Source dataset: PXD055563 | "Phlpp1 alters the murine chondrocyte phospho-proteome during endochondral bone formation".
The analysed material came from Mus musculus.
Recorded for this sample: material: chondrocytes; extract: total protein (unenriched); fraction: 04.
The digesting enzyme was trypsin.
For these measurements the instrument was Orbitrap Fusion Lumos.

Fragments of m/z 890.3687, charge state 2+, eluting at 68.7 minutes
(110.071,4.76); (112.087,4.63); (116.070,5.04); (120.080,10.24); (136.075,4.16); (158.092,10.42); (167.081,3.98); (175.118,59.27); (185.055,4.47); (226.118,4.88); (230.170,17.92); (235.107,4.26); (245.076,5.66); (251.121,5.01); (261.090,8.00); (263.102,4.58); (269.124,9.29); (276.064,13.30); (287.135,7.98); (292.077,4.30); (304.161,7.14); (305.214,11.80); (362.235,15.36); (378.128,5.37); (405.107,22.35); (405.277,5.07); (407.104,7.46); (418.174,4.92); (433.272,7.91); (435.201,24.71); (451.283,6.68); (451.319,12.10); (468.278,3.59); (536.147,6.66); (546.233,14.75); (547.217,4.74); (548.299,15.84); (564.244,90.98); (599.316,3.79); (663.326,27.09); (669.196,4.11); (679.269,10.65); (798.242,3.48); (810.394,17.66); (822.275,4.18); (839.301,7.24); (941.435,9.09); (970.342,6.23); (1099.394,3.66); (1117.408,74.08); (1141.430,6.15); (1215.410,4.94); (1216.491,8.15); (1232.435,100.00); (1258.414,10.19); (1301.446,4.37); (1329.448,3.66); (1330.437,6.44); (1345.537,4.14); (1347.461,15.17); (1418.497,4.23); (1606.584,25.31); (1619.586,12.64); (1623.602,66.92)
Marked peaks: 175.118 is y1 | 304.161 is y2 | 435.201 is y3 | 564.244 is y4 | 679.269 is y5 | 839.301 is y6 | 970.342 is y7 | 1117.408 is y8 | 1232.435 is y9 | 1347.461 is y10 | 1418.497 is y11 | 362.235 is b1 | 433.272 is b2 | 548.299 is b3 | 663.326 is b4 | 810.394 is b5 | 941.435 is b6 | 1216.491 is b8 | 1345.537 is b9 | 158.092 is y1-NH3 | 287.135 is y2-NH3 | 418.174 is y3-NH3 | 546.233 is y4-H2O | 547.217 is y4-NH3 | 822.275 is y6-NH3 | 1099.394 is y8-H2O | 1215.410 is y9-NH3 | 1329.448 is y10-H2O | 1330.437 is y10-NH3 | 405.277 is a2 | 235.107 is internal DF-CO | 245.076 is internal DE | 261.090 is internal EM | 263.102 is internal DF | 276.064 is internal C[Carbamidomethyl]D | 292.077 is internal MC[Carbamidomethyl] | 378.128 is internal N[Deamidated]DF | 405.107 is internal C[Carbamidomethyl]DE | 407.104 is internal MC[Carbamidomethyl]D | 536.147 is internal MC[Carbamidomethyl]DE | 112.087 is R-NH3 immonium | 120.080 is F immonium | 305.214 is cleaved tag
First choice: [TMTpro]-GAN[Deamidated]DFMC[Carbamidomethyl]DEMER - confident
PTMs: a TMTpro tag on the N-terminus, deamidation on N3 and carbamidomethylation on C7 | Chemical formula: C65[13C]7H111N17[15N]2O27S3 | Precursor error: -0.3 ppm | Explained intensity: 76% | Cleavages seen: 11 of 11 | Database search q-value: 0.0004